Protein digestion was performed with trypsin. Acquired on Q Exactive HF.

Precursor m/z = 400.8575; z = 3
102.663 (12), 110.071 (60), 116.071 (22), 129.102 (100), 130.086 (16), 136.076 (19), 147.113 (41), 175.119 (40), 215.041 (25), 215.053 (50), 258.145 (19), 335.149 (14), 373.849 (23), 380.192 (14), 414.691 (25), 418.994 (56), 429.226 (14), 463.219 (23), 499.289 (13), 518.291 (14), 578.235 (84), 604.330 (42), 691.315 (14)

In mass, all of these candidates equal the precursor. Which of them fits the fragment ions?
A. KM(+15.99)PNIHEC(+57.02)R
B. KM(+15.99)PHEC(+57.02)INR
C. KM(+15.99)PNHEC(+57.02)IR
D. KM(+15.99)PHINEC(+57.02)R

D, peptide KM(+15.99)PHINEC(+57.02)R. b and y ions matched in the spectrum: 4 for A, 4 for B, 3 for C and 6 for D.

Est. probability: 99%
Fragment annotation: 578.235 y4 | 110.071 imm. H | 175.119 y1 | 414.691 y6^2+ | 463.219 y7^2+ | 335.149 y2 | 691.315 y5